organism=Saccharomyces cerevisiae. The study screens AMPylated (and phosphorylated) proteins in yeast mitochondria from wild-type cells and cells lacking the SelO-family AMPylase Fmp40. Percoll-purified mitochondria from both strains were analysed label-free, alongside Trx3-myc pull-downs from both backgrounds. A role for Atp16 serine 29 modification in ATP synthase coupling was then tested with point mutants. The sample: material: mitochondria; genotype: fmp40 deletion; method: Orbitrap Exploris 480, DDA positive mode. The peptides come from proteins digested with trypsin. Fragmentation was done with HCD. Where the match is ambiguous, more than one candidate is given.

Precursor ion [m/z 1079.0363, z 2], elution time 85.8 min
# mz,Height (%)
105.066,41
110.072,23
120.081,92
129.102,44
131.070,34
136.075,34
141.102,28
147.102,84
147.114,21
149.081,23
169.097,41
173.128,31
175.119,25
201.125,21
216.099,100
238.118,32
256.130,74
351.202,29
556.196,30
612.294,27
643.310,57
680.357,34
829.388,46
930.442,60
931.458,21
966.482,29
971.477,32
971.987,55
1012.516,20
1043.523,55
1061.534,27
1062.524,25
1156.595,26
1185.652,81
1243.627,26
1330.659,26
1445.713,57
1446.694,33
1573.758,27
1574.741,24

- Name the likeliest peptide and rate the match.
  {"SQPASLQDSSILTWSDFFK": "secure, 99%"}

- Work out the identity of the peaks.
  b2	216.099
immonium F	120.081
internal PAS	256.130
y7	930.442
y5	643.310
y12	1445.713
y17^2 iso1	971.987
y8	1043.523
y6	829.388
y1-H2O	129.102
y17^2	971.477
internal PAS-H2O	238.118
y13	1573.758
y11	1330.659
y10	1243.627
y9	1156.595
y1	147.114